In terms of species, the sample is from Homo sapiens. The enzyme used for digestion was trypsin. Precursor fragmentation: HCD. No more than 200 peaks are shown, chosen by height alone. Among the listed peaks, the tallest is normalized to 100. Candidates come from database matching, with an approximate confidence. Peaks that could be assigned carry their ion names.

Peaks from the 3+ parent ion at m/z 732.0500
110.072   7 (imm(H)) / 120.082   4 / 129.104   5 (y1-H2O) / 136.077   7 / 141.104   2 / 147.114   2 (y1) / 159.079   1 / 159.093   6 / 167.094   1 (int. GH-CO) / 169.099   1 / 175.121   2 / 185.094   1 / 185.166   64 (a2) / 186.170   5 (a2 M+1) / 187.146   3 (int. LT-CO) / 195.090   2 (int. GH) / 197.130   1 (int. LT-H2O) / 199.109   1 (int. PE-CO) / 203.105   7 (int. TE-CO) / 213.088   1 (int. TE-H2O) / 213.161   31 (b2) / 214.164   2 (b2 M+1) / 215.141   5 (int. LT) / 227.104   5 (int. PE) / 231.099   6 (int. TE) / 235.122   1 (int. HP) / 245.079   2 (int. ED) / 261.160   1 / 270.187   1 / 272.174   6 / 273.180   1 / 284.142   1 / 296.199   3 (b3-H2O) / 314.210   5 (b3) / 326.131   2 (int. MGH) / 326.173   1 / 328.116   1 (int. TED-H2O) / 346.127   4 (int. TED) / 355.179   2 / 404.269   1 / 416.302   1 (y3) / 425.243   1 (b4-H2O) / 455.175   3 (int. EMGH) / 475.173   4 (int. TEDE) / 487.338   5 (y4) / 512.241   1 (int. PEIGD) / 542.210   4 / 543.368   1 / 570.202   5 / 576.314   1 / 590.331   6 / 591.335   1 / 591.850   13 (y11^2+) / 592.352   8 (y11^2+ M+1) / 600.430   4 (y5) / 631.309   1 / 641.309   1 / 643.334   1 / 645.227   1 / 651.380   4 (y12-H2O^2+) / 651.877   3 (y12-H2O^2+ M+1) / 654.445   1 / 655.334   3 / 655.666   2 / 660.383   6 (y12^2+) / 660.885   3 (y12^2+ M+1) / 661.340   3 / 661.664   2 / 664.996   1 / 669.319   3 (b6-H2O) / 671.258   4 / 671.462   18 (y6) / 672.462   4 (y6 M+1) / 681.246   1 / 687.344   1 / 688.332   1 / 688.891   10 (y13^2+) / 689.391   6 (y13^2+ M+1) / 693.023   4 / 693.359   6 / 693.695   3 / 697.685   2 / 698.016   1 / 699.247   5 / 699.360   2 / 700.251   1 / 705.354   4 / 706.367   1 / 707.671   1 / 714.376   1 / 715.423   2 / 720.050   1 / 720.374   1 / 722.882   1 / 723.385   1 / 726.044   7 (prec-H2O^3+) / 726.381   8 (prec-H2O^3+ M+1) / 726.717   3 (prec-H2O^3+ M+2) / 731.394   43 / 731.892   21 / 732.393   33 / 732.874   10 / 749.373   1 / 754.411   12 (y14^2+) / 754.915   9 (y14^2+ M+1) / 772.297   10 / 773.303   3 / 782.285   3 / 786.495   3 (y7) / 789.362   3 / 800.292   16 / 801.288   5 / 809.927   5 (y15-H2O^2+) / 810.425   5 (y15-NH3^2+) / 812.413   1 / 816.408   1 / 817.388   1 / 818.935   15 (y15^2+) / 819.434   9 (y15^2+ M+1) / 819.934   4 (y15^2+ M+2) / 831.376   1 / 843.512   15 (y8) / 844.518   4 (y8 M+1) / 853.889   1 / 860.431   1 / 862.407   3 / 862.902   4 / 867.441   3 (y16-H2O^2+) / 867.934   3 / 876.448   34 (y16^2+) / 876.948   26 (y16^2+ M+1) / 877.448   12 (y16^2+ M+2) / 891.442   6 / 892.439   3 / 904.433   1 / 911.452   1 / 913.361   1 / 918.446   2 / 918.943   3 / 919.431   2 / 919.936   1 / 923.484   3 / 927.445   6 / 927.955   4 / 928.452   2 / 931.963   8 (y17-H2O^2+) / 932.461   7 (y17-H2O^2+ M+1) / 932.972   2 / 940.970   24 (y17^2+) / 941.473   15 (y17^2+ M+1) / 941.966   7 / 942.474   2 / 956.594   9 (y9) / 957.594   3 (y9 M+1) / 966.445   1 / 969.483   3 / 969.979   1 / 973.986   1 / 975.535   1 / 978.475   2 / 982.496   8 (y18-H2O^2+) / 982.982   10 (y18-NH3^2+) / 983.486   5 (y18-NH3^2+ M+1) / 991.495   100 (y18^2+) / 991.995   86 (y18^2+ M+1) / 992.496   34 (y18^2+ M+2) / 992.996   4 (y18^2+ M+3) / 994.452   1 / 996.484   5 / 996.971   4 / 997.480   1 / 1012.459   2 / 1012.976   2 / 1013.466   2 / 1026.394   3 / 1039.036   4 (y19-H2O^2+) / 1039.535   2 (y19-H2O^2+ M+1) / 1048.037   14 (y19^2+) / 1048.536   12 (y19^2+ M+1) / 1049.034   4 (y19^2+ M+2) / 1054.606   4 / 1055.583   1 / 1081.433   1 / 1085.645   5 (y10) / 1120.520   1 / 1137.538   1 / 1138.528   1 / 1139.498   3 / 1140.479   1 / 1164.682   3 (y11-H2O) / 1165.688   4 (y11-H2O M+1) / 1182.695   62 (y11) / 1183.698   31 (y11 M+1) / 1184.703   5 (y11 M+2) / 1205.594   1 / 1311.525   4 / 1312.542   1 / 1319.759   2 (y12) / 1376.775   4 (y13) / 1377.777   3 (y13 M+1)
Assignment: VLTEDEMGHPEIGDAIARLK 99%
Mods: none
Formula: C94H156N26O32S
Monoisotopic mass: 2193.1100 Da
Error: +8.3 ppm
Intensity explained: 71%
Backbone bonds with an ion: 18 of 19
Source protein: Farnesyl pyrophosphate synthase (FDPS, P14324)
Position in protein: 93-112
Precursor neutral mass: 2193.128 Da